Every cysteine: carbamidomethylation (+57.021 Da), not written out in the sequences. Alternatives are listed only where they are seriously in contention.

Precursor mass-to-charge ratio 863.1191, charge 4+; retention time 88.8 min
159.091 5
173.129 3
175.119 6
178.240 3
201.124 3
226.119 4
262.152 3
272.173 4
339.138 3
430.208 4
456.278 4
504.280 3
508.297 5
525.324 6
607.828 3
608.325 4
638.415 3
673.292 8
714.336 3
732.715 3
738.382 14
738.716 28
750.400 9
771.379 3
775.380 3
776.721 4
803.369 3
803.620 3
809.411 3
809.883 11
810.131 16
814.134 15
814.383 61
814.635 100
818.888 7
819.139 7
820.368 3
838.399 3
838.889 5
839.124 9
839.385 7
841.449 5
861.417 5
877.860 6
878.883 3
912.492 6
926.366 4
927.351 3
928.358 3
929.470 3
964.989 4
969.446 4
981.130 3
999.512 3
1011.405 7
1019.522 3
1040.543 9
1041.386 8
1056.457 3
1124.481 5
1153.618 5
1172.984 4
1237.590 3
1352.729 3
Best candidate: ASRDQDS[+79.9663]S[+79.9663]DDERALEDWVSSETTALPRPR
Match probability: 85%
Precursor error: -2.8 ppm | Explained intensity: 22% | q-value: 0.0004 | From protein: DDB1- and CUL4-associated factor 8 (Dcaf8, Q8N7N5) | Protein positions: 117-145 | Protein's organism: Mus musculus | Residues whose order the peaks leave open: A1-D4, Q5-D6, S7-D9, E11-D16, W17-V18, S19-E21, T22-A24, P26-R27
Fragment ions: immonium W = 159.091, y1 = 175.119, y2 = 272.173, b4 = 430.208, y8^2 = 456.278, y4-17 = 508.297, y4 = 525.324, y11^2 = 607.828, y11^2 M+1 = 608.325, y5 = 638.415, b6 = 673.292, y19^3 = 738.382, y19^3 M+1 = 738.716, y13^2 = 750.400, y20^3 = 776.721
Probably mixed in: SNHEEEVADLLAQIQASHITVER, 3+, precursor 863.77. Ions: b3 = 339.138, y4 = 504.280, y7 = 841.449, y8 = 912.492, b9 = 1011.405, y9 = 1040.543, b10 = 1124.481, y12 = 1352.729

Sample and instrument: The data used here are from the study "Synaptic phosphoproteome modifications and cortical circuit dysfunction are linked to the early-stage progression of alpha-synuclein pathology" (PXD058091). The material is from Mus musculus. Experimental condition: strain: C57; material: sensorimotor cortex homogenate; treatment: alpha-synuclein preformed fibrils; time: 3 months post-injection; extract: phosphopeptide enrichment (PolyMAC). Proteins were digested with trypsin. Instrument: Orbitrap Fusion Lumos, HCD.